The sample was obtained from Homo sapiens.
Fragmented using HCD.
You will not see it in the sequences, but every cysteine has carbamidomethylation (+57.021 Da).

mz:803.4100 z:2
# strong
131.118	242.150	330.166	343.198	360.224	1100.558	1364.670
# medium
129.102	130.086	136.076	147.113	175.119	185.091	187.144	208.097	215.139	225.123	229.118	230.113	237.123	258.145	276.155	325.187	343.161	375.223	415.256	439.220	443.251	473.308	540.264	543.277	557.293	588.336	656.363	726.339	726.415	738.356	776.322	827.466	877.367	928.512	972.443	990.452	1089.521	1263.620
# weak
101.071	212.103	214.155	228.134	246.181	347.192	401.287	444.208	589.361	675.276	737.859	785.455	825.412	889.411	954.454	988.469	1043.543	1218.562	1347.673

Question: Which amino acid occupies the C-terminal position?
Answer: Lysine, symbol K.

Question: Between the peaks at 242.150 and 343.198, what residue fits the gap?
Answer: Difference 101.048, in line with threonine (T) (residue mass 101.048).

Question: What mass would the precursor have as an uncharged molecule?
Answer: The calculation (m/z − 1.00728) × 2 returns 1604.805 Da.

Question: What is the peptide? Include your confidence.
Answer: LQTYGDTTHTLVEK 0.99

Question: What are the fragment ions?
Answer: 242.150 -> b2; 1364.670 -> y12; 1100.558 -> y10; 343.198 -> b3; 147.113 -> y1; 1263.620 -> y11; 258.145 -> y2-18; 276.155 -> y2; 225.123 -> b2-17; 129.102 -> y1-18; 375.223 -> y3; 325.187 -> b3-18; 738.356 -> y13-17^2; 726.415 -> y6; 136.076 -> Imm-Y; 928.512 -> y8; 187.144 -> internal TL-28; 130.086 -> y1-17; 229.118 -> internal VE; 443.251 -> internal TLVE; 230.113 -> internal QT; 215.139 -> internal TL; 827.466 -> y7; 737.859 -> y13-18^2; 1043.543 -> y9; 214.155 -> a2; 212.103 -> internal QT-18; 101.071 -> Imm-Q; 589.361 -> y5

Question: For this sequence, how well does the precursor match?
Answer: Against the calculated m/z of 803.4096, the error is +0.5 ppm.

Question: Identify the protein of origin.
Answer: 4-hydroxyphenylpyruvate dioxygenase (HPD, P32754), residues 136 to 149.